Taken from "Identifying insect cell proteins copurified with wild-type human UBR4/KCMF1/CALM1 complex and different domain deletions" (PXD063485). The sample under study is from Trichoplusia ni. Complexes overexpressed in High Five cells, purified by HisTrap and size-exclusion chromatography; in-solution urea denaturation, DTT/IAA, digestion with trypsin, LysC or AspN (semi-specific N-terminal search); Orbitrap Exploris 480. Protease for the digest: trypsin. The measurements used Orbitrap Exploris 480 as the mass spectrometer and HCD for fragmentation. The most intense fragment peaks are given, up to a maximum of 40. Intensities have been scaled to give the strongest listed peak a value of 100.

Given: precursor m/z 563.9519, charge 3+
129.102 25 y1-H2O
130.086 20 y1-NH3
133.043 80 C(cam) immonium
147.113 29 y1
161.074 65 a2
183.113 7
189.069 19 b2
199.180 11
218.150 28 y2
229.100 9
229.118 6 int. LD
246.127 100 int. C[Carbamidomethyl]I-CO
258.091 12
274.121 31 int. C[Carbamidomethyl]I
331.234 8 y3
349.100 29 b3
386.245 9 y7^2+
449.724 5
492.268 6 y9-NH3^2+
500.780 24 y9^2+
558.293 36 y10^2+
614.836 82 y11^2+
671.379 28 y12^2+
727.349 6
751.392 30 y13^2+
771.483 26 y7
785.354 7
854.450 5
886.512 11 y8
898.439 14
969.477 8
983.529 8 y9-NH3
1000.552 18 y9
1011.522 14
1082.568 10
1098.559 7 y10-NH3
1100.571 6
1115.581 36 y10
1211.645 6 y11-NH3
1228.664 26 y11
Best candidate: GMC[Carbamidomethyl]ILDNDGNRILAK
Match confidence: 0.99
Mass error: +0.0 ppm
Cleavages seen: 10 of 14
Protein match: Coatomer subunit zeta (LOC113504085, A0A7E5WMK6)
Position in protein: 20-34
Measured neutral mass: 1688.834 Da
Residues the ladder does not order: G1-M2, G9-I12